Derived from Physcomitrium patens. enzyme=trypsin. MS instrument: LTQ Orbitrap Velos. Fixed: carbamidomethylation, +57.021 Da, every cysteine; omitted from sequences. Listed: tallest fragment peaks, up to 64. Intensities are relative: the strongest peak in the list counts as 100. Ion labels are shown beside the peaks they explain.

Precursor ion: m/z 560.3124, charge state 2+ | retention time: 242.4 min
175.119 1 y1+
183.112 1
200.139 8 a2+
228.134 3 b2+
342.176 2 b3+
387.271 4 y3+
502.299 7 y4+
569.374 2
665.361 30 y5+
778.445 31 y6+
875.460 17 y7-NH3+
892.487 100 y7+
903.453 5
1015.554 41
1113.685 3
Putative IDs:
1. NLNLYDVLR (prob. 99%)
Theoretical neutral mass: 1118.6084 Da; Intensity explained: 80%; Bonds covered: 6 of 8; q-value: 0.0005; Precursor neutral mass: 1118.610 Da; Residues whose order the peaks leave open: N1-L2, V7-L8